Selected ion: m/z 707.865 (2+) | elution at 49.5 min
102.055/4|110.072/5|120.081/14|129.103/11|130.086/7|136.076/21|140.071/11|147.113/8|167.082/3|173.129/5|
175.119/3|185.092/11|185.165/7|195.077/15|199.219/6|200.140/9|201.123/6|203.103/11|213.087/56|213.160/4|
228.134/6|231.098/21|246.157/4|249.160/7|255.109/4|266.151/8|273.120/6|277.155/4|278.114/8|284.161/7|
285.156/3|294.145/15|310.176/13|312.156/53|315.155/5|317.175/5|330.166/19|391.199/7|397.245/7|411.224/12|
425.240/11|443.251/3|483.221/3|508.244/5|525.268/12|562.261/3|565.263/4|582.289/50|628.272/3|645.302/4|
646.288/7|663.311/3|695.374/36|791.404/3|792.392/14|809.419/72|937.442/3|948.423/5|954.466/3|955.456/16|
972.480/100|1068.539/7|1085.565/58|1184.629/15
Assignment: ETVLYNLGNTYK
Estimated probability: 99%
Formula: C64H99N15O21
Calculated mass: 1413.7140 Da
Matched intensity: 83%
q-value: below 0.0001
Stretches of unproven order: E1-T2
Peak annotations: 147.113 y1+, 310.176 y2+, 411.224 y3+, 525.268 y4+, 582.289 y5+, 695.374 y6+, 809.419 y7+, 972.480 y8+, 1085.565 y9+, 1184.629 y10+, 231.098 b2+, 330.166 b3+, 443.251 b4+, 129.103 y1-H2O+, 130.086 y1-NH3+, 508.244 y4-NH3+, 565.263 y5-NH3+, 791.404 y7-H2O+, 792.392 y7-NH3+, 954.466 y8-H2O+, 955.456 y8-NH3+, 1068.539 y9-NH3+, 213.087 b2-H2O+, 312.156 b3-H2O+, 425.240 b4-H2O+, 102.055 a1+, 203.103 a2+, 173.129 internal TV-CO, 185.165 internal VL-CO, 200.140 internal NL-CO, 201.123 internal TV, 213.160 internal VL, 228.134 internal NL, 249.160 internal LY-CO, 255.109 internal GNT-H2O, 273.120 internal GNT, 277.155 internal LY, 278.114 internal YN, 285.156 internal NLG, 391.199 internal LYN, 136.076 immonium Y

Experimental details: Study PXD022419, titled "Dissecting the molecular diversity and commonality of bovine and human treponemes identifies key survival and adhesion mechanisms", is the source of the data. Sample details: organism: Treponema phagedenis; material: cell pellet. Enzyme used for proteolysis: trypsin. Analysis was carried out on Q Exactive.